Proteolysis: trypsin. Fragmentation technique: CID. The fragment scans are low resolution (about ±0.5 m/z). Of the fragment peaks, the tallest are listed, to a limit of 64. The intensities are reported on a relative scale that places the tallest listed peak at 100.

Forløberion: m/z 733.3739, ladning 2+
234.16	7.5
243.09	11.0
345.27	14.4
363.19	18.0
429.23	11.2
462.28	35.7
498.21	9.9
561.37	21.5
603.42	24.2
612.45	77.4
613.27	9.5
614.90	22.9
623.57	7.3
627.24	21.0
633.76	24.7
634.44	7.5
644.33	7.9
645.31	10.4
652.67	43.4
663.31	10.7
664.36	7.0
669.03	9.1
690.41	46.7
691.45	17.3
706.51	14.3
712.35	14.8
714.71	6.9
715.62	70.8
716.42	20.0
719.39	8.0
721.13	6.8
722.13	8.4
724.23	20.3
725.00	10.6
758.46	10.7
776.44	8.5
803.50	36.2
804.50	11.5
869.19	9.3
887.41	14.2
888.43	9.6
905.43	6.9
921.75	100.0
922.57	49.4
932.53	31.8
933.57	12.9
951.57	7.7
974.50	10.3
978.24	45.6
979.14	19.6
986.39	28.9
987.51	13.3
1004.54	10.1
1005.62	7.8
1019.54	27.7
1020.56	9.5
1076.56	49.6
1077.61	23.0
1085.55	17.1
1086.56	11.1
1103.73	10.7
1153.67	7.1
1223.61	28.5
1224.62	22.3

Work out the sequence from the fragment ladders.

Precursor at m/z 733.3739 and 2+, hence neutral mass 1464.733 Da.

y-ion ladder, read starting at the C-terminus, from H2O plus a proton (19.018):
y2 234.16: +215.14 = possibly K/Q + S, or N + T (order not shown)
y3 363.19: +129.03 = E
y4 462.28: +99.09 = V
y5 561.37: +99.09 = V
y6 690.41: +129.04 = E
y7 803.50: +113.09 = L/I
y8 932.53: +129.03 = E
y9 1019.54: +87.01 = S
y10 1076.56: +57.02 = G
y11 1223.61: +147.05 = F
End of the y ladder to MH+: 242.13 = possibly E + L/I, or K/Q + N (order not shown)

From the N-terminus, the b series, with one proton (1.007) as its origin:
b2 243.09: +242.08 = possibly E + L/I, or K/Q + N (order not shown)
b ion 663.31: +420.22 = a stretch that the mass alone does not identify
b ion 776.44: +113.13 = L/I
b ion 905.43: +128.99 = E
b ion 1004.54: +99.11 = V
b ion 1103.73: +99.19 = V
How far from the last b ion to MH+ minus water? 344.00 = a stretch that the mass alone does not identify

Combined: <242.08>FGSELEVVE<215.14>. These steps give only the mass of each gap. L = Leu or Ile.

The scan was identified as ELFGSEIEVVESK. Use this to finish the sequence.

242.08 = EL (calculated 242.127)
215.14 = SK (calculated 215.127)
Its calculated mass is 1464.735 Da, and the precursor gives 1464.733.

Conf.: 99%
Fragment annotation: 234.16 y2 | 243.09 b2 | 363.19 y3 | 429.23 b4-H2O | 462.28 y4 | 561.37 y5 | 612.45 y11 2+ | 645.31 b6-H2O | 663.31 b6 | 669.03 y12 2+ | 690.41 y6 | 691.45 y6 iso1 | 758.46 b7-H2O | 776.44 b7 | 803.50 y7 | 804.50 y7 iso1 | 887.41 b8-H2O | 888.43 b8-H2O iso1 | 905.43 b8 | 932.53 y8 | 933.57 y8 iso1 | 1004.54 b9 | 1005.62 b9 iso1 | 1019.54 y9 | 1020.56 y9 iso1 | 1076.56 y10 | 1077.61 y10 iso1 | 1085.55 b10-H2O | 1086.56 b10-H2O iso1 | 1103.73 b10 | 1223.61 y11 | 1224.62 y11 iso1